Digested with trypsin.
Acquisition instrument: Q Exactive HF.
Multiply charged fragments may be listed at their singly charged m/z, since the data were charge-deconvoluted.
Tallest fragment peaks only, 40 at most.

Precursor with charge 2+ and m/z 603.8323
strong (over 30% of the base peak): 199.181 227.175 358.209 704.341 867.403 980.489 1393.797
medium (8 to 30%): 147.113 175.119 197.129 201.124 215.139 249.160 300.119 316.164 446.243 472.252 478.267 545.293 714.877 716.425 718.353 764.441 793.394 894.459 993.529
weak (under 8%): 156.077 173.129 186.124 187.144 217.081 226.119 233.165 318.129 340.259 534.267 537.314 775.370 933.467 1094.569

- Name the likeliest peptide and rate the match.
  ILLYTMNPNK - 0.99

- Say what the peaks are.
  y1+ 147.11, a2+ 199.18, b2+ 227.18, b3+ 340.26, y3+ 358.21, y4+ 472.25, y6+ 704.34, y7+ 867.40, y8+ 980.49

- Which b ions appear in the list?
  b2 and b3.

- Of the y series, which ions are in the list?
  y1, y3, y4, y6, y7 and y8.